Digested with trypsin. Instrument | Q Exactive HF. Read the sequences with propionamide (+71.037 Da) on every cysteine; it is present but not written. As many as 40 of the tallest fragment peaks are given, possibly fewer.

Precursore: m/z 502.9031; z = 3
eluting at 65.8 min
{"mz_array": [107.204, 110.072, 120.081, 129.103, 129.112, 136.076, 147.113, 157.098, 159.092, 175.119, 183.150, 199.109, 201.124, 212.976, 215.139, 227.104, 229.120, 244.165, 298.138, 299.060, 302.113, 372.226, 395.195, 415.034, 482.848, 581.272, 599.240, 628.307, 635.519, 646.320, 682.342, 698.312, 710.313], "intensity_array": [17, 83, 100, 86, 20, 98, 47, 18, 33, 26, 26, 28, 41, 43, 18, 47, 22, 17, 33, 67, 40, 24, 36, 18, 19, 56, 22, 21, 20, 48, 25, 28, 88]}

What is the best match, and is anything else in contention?
WDVPEAVEWM[Oxidation]TK
Probability: 99%

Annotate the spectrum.
129.103 -> y_1-H2O | 147.113 -> y_1 | 159.092 -> imm W | 298.138 -> int. PEA | 302.113 -> b_2 | 395.195 -> y_3 | 581.272 -> y_4 | 646.320 -> y_5-CH4SO | 698.312 -> b_6 | 710.313 -> y_5

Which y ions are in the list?
y1, y3, y4 and y5.

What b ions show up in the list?
b2 and b6.

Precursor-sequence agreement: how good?
m/z (calc) = 502.9026; error = +0.9 ppm.

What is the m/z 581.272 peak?
Peak at m/z 581.272, assigned y_4: the last 4 residues (WMTK), charge 1+.